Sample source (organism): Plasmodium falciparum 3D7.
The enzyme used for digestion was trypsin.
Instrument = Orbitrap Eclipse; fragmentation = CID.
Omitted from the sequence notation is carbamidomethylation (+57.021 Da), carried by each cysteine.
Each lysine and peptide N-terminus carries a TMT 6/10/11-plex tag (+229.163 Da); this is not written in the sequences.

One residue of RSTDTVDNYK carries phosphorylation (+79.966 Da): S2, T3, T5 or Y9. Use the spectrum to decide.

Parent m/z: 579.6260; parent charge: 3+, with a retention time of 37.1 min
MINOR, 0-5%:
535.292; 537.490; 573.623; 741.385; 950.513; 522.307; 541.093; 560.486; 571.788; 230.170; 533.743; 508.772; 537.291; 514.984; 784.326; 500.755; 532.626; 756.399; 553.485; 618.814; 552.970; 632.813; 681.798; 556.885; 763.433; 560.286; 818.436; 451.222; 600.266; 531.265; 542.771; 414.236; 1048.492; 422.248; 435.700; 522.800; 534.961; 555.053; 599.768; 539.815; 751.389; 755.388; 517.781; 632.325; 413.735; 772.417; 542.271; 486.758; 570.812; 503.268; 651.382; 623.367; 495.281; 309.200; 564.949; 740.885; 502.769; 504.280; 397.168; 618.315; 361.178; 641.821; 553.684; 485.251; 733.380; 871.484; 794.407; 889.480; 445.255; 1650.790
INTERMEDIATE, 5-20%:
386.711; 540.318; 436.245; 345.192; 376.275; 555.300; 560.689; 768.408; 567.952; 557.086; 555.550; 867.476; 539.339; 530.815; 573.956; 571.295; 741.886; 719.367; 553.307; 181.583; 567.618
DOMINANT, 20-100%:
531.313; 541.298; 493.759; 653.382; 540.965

Modification at T5 explains b4++ at 345.192 and y6 at 1048.492; modification at T3 does not. It is T5, and not S2, that fits b4++ at 345.192 and y6 at 1048.492. The site that agrees with y3 at 653.382, y4 at 768.408 and y5 at 867.476 is T5 and not Y9. Assigned site T5: RSTDT[Phospho]VDNYK.

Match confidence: near certain
Peak annotations: y1 +K 376.275; y2 +Y 539.339; y3 +N 653.382; y4 +D 768.408; y5 +V 867.476; y6 +T[Phospho] 1048.492; b4++ 345.192; b5++ +T[Phospho] 435.700; b8++ +VDN 599.768; y2-NH3 522.307; y6-H3PO4 950.513; b5-H3PO4 772.417; b5-H3PO4++ 386.711; b6-H3PO4 871.484; b6-H3PO4++ 436.245; b7-H3PO4++ 493.759; b7-H2O++ 533.743; precursor-H2O+++ 573.623; tag ion 230.170; precursor-H2O+++ M+1 573.956; b8++ M+1 600.266